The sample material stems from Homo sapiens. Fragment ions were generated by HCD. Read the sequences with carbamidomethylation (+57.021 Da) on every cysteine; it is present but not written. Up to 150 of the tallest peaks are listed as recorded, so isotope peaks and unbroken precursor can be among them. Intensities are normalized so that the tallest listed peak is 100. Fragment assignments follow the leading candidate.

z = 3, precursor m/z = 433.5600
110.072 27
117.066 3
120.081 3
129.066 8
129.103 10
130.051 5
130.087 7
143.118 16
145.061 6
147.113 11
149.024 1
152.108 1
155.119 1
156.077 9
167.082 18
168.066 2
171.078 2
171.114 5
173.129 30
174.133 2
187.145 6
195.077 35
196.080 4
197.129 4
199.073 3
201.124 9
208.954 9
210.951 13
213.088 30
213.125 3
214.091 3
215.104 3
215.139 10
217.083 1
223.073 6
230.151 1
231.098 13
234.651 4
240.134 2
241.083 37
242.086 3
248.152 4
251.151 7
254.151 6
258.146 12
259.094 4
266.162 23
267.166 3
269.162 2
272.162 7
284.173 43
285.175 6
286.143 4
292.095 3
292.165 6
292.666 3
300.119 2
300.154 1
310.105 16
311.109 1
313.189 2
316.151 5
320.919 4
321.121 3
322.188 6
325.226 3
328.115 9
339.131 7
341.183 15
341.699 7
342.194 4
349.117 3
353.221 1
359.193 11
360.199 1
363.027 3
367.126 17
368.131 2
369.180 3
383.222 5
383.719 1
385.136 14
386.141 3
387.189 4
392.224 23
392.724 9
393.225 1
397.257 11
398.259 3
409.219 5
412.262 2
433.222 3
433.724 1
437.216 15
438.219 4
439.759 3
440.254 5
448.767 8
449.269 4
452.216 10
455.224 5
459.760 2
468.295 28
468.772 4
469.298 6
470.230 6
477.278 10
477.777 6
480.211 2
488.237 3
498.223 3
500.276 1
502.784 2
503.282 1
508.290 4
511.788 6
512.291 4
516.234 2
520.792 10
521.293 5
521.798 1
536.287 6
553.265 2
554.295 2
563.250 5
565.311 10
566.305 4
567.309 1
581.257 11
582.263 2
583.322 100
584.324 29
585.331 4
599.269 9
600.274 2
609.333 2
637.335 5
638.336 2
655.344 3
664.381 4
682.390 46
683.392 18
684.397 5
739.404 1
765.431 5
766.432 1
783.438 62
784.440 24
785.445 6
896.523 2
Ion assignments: 147.11 = y1 +K | 284.17 = y2 +H | 397.26 = y3 +L | 468.30 = y4 +A | 234.65 = y4 2+ | 583.32 = y5 +D | 292.17 = y5 2+ | 682.39 = y6 +V | 341.70 = y6 2+ | 783.44 = y7 +T | 392.22 = y7 2+ | 896.52 = y8 +L | 448.77 = y8 2+ | 477.28 = y9 2+ +G | 520.79 = y10 2+ +S | 259.09 = b2 +EE | 516.23 = b5 +SGL | 129.10 = y1-H2O | 130.09 = y1-NH3 | 266.16 = y2-H2O | 565.31 = y5-H2O | 664.38 = y6-H2O | 765.43 = y7-H2O | 383.22 = y7-H2O 2+ | 439.76 = y8-H2O 2+ | 440.25 = y8-NH3 2+ | 511.79 = y10-H2O 2+ | 241.08 = b2-H2O | 328.12 = b3-H2O | 385.14 = b4-H2O | 498.22 = b5-H2O | 599.27 = b6-H2O | 231.10 = a2 | 488.24 = a5 | 117.07 = internal SG-CO | 143.12 = internal GL-CO | 145.06 = internal SG | 171.11 = internal GL | 173.13 = internal TV-CO | 187.15 = internal LT-CO | 197.13 = internal LT-H2O | 199.07 = internal ES-H2O | 201.12 = internal TV | 215.10 = internal VD | 215.14 = internal LT | 217.08 = internal ES | 240.13 = internal SGL-H2O | 251.15 = internal LH | 254.15 = internal GLT-H2O | 258.15 = internal SGL | 272.16 = internal GLT | 286.14 = internal VDA | 300.15 = internal DAL | 316.15 = internal TVD | 322.19 = internal ALH | 359.19 = internal SGLT | 387.19 = internal ESGL | 437.22 = internal DALH | 110.07 = immonium H | 174.13 = internal TV-CO isotope | 242.09 = b2-H2O isotope | 267.17 = y2-H2O isotope | 285.18 = y2 isotope | 292.67 = y5 2+ isotope | 360.20 = internal SGLT isotope | 386.14 = b4-H2O isotope | 392.72 = y7 2+ isotope | 393.23 = y7 2+ 2nd isotope | 398.26 = y3 isotope | 438.22 = internal DALH isotope | 449.27 = y8 2+ isotope | 469.30 = y4 isotope | 477.78 = y9 2+ isotope | 512.29 = y10-H2O 2+ isotope | 521.29 = y10 2+ isotope | 521.80 = y10 2+ 2nd isotope | 584.32 = y5 isotope | 585.33 = y5 2nd isotope | 600.27 = b6-H2O isotope | 683.39 = y6 isotope | 684.40 = y6 2nd isotope | 766.43 = y7-H2O isotope | 784.44 = y7 isotope | 785.45 = y7 2nd isotope
Proposed peptides:
1. EESGLTVDALHK	high, 99%
Calculated monoisotopic mass: 1297.6514 Da; Share of listed intensity explained: 72%; Protein: Oxidized purine nucleoside triphosphate hydrolase (NUDT1, P36639); Location: 55-66; Species: Homo sapiens; Neutral mass: 1297.658 Da